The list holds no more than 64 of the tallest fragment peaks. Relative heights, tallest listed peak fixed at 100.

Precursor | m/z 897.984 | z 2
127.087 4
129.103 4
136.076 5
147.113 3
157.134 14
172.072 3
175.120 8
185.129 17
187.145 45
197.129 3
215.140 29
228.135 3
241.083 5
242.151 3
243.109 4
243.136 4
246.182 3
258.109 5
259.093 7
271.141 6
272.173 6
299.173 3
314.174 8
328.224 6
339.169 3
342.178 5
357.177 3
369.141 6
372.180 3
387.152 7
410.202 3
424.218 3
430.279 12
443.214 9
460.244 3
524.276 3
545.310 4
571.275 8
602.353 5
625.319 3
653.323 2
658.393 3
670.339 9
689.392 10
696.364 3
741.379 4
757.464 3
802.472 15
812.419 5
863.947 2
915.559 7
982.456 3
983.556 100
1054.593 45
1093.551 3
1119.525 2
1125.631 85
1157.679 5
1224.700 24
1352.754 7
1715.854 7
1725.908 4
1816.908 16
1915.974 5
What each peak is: y1 175.120, y4 430.279, y5 545.310, y6 658.393, y7 757.464, y9 983.556, y10 1054.593, y11 1125.631, y12 1224.700, y13 1352.754, b2 185.129, b3 314.174, b4 443.214, b5 571.275, b6 670.339, b7 741.379, b8 812.419, b6-NH3 653.323, a2 157.134, int. LE-CO 215.140, int. QV 228.135, int. EE-H2O 241.083, int. VAA 242.151, int. LE 243.136, int. EQ 258.109, int. EE 259.093, int. QVA 299.173, int. EQV-H2O 339.169, int. EQV 357.177, int. EEQ-H2O 369.141, int. LEE 372.180, int. EEQ 387.152, int. PEVIDA 625.319
ID: ALEEQVAAPEVIDAALR
Confidence: confident, 99%
Molecular formula: C78H131N21O27 | Monoisotopic mass: 1793.9523 Da | Matched intensity: 69% | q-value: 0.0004 | Precursor neutral mass: 1793.953 Da | Order taken from the database: A1-L2, P9-E10, A14-L16

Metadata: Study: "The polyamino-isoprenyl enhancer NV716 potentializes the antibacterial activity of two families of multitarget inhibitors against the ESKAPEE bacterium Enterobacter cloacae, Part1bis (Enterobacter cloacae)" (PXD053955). The specimen is from Enterobacter cloacae. Sample conditions: strain: ATCC 23355; material: cell lysate; extract: streptavidin enrichment of click-labelled proteins. The protease used was trypsin. The peptides were measured on Q Exactive Plus. Fragments with a clear isotope pattern were recalculated as singly charged ions.